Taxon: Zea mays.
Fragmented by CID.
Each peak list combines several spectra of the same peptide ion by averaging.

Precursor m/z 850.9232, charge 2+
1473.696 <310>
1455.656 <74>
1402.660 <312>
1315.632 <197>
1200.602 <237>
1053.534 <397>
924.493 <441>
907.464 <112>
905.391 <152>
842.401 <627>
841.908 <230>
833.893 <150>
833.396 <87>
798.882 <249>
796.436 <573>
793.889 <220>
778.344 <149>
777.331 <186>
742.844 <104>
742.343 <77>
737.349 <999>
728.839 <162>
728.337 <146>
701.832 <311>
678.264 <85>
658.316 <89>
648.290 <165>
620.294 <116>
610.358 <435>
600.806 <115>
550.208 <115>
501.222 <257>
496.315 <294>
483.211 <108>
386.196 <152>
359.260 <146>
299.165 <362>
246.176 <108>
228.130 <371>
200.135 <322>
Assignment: NIASDFEQWNHLVK (99%)
Mods: none
Formula: C77H113N21O23
Calculated monoisotopic mass: 1699.8318 Da
Order not shown by the fragments: V13-K14
Identified fragments: 200.135 (a2); 228.130 (b2); 246.176 (y2); 299.165 (b3); 359.260 (y3); 386.196 (b4); 483.211 (b5-H2O); 496.315 (y4); 501.222 (b5); 600.806 (y9++); 610.358 (y5); 620.294 (a6); 648.290 (b6); 658.316 (y10++); 701.832 (y11++); 728.337 (b12++); 728.839 (y12-NH3++); 737.349 (y12++); 777.331 (b7); 778.344 (b7 isotope); 793.889 (y13++); 796.436 (y6); 841.908 (p-H2O++); 842.401 (p-NH3++); 905.391 (b8); 907.464 (y7-NH3); 924.493 (y7); 1053.534 (y8); 1200.602 (y9); 1315.632 (y10); 1402.660 (y11); 1455.656 (b12); 1473.696 (y12)